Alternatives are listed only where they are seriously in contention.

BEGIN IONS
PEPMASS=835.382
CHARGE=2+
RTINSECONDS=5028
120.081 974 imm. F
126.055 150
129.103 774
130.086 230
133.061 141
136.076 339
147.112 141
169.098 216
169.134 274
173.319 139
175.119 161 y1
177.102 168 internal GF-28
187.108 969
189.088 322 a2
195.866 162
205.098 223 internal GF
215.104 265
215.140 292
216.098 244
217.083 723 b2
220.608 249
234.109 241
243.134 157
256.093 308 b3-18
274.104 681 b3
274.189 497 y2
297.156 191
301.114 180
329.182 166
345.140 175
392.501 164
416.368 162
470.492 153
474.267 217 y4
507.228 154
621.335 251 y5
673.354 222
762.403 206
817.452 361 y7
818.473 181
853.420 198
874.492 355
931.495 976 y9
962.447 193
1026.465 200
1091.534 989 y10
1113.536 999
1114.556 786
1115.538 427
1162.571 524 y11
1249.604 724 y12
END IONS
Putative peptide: SEGFSAC(cam)GGPVFAEVR
Chance of being right: 99%
Elemental formula: C72H108N20O24S | Explained intensity: 45% | Bond coverage: 11 of 15 | Precursor neutral mass: 1668.749 Da

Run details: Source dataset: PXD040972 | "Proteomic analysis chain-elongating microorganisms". Recorded for this sample: organism: Clostridium kluyveri-dominated enrichment culture; material: cell pellet; medium: mineral medium. Digest: trypsin. Instrument: Q Exactive (fragmentation by HCD).